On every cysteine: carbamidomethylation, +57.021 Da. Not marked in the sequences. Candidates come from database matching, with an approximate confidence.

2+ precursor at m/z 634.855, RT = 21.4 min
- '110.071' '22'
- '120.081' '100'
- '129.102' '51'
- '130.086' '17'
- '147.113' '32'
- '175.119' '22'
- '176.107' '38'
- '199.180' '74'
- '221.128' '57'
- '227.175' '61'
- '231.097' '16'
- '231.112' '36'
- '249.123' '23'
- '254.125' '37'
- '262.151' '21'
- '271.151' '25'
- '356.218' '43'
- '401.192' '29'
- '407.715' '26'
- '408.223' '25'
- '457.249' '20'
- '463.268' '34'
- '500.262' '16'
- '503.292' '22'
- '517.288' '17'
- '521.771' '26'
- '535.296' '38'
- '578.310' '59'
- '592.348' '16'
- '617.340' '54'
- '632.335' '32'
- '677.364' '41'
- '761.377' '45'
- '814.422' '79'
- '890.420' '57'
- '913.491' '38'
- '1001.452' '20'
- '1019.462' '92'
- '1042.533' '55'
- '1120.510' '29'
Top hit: ILEVHVDKGMK
How sure: firm
Also possible: none
Modifications: none | Calculated monoisotopic mass: 1267.6958 Da | Explained intensity: 45% | Bonds covered: 7 of 10 | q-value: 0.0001 | Measured neutral mass: 1267.695 Da | Order not fixed by the main ion series: V6-D7, K8-M10
Interpreted peaks: 110.071 = immonium H; 129.102 = y(1)-H2O; 130.086 = y(1)-NH3; 147.113 = y(1); 199.180 = a(2); 227.175 = b(2); 356.218 = b(3); 407.715 = y(7)^2; 457.249 = y(8)^2; 463.268 = y(4); 521.771 = y(9)^2; 578.310 = y(10)^2; 592.348 = b(5); 677.364 = y(6); 814.422 = y(7); 913.491 = y(8); 1042.533 = y(9)
Further peaks fit a co-eluting peptide: FTEEEEQLSR, 2+, precursor 634.29. Ions: 175.119 = y(1); 249.123 = b(2); 262.151 = y(2); 503.292 = y(4); 632.335 = y(5); 761.377 = y(6); 890.420 = y(7); 1019.462 = y(8); 1120.510 = y(9)

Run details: The sample was taken from Homo sapiens. The protease used was trypsin. How were the spectra acquired? On Q Exactive, using HCD.